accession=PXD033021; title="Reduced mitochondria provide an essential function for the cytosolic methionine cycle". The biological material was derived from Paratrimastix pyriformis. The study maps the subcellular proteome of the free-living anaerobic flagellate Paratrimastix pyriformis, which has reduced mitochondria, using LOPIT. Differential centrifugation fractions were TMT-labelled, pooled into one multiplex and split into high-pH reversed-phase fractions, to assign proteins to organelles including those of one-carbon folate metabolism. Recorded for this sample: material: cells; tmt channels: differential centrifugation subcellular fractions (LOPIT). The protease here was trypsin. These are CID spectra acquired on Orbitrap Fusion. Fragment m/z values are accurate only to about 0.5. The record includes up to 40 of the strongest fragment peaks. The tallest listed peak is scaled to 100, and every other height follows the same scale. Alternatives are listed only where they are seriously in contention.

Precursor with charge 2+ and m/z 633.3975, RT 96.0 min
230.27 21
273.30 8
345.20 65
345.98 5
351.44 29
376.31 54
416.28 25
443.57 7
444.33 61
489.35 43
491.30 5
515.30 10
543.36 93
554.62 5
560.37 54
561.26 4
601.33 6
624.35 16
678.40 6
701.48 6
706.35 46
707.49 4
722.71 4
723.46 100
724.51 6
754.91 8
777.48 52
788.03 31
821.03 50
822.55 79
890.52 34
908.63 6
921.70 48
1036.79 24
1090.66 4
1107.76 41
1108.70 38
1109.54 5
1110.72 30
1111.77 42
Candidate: [TMT6plex]-TIFDAIK[TMT6plex] (prob. 0.85)
Matched intensity: 49%
Bond coverage: 4 of 6
Source protein: Alpha-1,6-mannosyl-glycoprotein 2-beta-N-acetylglucosaminyltransferase (PAPYR_3117, A0ABQ8US04)
Position in protein: 353-359
Residues whose order the peaks leave open: T1-I2, F3-D4
Ions assigned: y1 (376.31), y2 (489.35), y3 (560.37), y5 (822.55), b2 (444.33), b4 (706.35), b5 (777.48), b6 (890.52), y3-NH3 (543.36), a2 (416.28), a4 (678.40), prec-H2O++ (624.35), y3 iso1 (561.26), b4 iso1 (707.49)